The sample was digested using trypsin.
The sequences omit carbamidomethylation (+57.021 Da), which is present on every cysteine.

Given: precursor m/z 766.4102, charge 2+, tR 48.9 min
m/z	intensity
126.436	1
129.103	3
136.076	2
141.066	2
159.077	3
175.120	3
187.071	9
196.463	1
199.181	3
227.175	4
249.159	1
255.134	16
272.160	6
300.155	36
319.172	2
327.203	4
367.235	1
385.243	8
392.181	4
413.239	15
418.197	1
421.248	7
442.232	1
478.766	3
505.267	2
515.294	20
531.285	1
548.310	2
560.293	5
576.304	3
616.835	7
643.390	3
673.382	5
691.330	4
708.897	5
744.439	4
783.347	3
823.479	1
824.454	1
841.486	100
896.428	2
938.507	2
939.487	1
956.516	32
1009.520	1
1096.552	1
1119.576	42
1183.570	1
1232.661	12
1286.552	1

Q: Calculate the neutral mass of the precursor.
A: Neutral mass: 1530.806 Da; formula: (m/z − 1.00728) × 2.

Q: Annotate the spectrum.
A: immonium Y 136.076 | a2 159.077 | y1 175.120 | b2 187.071 | LL-CO internal 199.181 | LL internal 227.175 | a3 272.160 | b3 300.155 | y3 319.172 | PTK internal 327.203 | a4 385.243 | LYD internal 392.181 | b4 413.239 | y8^2 421.248 | DPTK internal 442.232 | y9^2 478.766 | LLYD internal 505.267 | y5 515.294 | a5 548.310 | y10^2 560.293 | b5 576.304 | y11^2 616.835 | y6 643.390 | y12^2 673.382 | b6 691.330 | y13^2 708.897 | y7 744.439 | y8-H2O 823.479 | y8-NH3 824.454 | y8 841.486 | y9-H2O 938.507 | y9-NH3 939.487 | y9 956.516 | y10 1119.576 | y11 1232.661

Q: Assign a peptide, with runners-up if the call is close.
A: N(deam)ALLYDPTKPVGSR
Posterior probability: 99%

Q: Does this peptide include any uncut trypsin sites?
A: None.

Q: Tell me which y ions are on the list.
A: y1, y3, y5, y6, y7, y8, y9, y10, y11, y12 and y13.

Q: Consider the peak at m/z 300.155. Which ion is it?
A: The peak at m/z 300.155 is the ion b3, which here means the first 3 residues (NAL), charge 1+.

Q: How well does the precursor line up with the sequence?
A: Calculated m/z: 766.4094; error: +1.1 ppm.